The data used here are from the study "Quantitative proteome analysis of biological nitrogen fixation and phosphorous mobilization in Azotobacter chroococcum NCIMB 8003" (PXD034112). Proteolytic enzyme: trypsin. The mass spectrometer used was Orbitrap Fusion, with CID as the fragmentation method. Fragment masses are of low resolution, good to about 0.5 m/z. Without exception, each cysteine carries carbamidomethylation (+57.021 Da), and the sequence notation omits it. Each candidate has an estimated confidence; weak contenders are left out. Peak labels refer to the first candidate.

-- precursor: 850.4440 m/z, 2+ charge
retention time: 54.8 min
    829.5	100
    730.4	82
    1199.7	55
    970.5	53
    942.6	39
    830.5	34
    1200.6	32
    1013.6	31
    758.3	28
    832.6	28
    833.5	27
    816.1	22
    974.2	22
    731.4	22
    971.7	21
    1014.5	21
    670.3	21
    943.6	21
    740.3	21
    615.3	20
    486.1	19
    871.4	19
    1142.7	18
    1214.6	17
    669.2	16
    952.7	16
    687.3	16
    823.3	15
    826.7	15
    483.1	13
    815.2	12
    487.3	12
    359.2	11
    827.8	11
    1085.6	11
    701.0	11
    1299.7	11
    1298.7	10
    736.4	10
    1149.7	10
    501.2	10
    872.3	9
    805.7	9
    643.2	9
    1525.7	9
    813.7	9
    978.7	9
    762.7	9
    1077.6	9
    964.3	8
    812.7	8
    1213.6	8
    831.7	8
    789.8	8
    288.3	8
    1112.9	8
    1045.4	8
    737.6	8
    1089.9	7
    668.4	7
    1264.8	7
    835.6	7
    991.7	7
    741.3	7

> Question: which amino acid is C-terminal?
R (arginine).

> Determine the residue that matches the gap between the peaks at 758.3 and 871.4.
The difference is 113.1, which corresponds to leucine or isoleucine (L/I), residue mass 113.1.

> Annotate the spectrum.
y2 at 288.3; y3 at 359.2; y4 at 487.3; y5 at 615.3; y6 at 730.4; y7 at 829.5; y8 at 942.6; y9 at 1013.6; y10 at 1142.7; y11 at 1199.7; y12 at 1298.7; b6 at 501.2; b8 at 687.3; b9 at 758.3; b10 at 871.4; b11 at 970.5; b12 at 1085.6; b13 at 1213.6; b16 at 1525.7; b9-18 at 740.3; y6 13C at 731.4; y7 13C at 830.5; b10 13C at 872.3; y8 13C at 943.6; b11 13C at 971.7; y9 13C at 1014.5; y11 13C at 1200.6

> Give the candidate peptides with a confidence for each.
GGASEVGEAIVDQQALR
Assignment confidence: almost certain

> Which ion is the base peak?
You are looking at y7 at m/z 829.5, which corresponds to the last 7 residues (VDQQALR), charge 1+.

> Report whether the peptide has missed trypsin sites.
It has none.